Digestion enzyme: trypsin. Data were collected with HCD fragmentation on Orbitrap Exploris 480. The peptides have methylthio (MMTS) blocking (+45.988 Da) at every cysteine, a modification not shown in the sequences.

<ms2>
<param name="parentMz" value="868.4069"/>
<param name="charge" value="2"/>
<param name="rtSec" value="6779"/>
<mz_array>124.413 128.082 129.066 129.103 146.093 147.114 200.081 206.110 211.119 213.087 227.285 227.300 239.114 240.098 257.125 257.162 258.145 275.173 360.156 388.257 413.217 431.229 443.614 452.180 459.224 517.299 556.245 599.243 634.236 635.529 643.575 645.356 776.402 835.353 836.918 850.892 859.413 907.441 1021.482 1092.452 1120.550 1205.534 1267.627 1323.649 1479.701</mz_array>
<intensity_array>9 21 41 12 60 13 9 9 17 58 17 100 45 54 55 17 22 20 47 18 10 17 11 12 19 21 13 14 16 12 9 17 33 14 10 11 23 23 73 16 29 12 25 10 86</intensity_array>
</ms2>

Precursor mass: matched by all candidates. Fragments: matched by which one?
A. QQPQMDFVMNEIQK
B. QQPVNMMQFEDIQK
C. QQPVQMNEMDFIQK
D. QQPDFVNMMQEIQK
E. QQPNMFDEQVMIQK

D - QQPDFVNMMQEIQK. Matched b and y ions per candidate: 7 for A, 6 for B, 5 for C, 12 for D and 5 for E.

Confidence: 99%
Labelled peaks: y1-H2O (129.103); y1 (147.114); internal PD (213.087); b2-H2O (239.114); b2-NH3 (240.098); b2 (257.125); y2-H2O (257.162); y2-NH3 (258.145); y2 (275.173); internal PDF (360.156); y3 (388.257); b4-NH3 (452.180); internal PDFV (459.224); y4 (517.299); b5-NH3 (599.243); y5 (645.356); y6 (776.402); precursor-H2O^2 (859.413); y7 (907.441); y8 (1021.482); y9 (1120.550); y10 (1267.627); y12 (1479.701)